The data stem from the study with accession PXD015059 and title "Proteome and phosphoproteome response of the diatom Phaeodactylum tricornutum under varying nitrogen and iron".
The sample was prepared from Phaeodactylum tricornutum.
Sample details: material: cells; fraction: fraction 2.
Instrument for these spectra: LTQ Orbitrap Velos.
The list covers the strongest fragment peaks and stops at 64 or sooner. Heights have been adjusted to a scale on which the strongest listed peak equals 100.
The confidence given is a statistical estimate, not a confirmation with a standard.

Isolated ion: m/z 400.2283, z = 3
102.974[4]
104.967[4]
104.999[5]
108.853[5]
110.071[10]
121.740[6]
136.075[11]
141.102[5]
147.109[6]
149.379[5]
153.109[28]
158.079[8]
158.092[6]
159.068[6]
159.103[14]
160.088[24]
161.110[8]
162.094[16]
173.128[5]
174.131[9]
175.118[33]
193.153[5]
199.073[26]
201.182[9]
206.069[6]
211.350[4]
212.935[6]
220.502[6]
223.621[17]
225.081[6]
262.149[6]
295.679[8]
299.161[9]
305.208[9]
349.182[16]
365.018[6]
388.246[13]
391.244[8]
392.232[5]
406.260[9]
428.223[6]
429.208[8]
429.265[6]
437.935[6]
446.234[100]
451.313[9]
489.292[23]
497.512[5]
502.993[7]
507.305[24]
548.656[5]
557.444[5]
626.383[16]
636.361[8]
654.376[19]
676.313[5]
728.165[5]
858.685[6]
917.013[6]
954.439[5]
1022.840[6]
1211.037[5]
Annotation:
y1: 175.118
y2: 262.149
y3: 349.182
y4: 446.234
y4^2: 223.621
b1: 406.260
b2: 507.305
b3: 654.376
y1-17: 158.092
y4-18: 428.223
y4-17: 429.208
b2-18: 489.292
b3-18: 636.361
a3: 626.383
whole tag: 305.208
Likeliest peptide: [+304.2054]-TTFVPSSR
Est. probability: 0.99
Modified residues: an iTRAQ 8-plex tag on the N-terminus | Bond coverage: 7 of 7 | Precursor neutral mass: 1197.663 Da | Order not shown by the fragments: none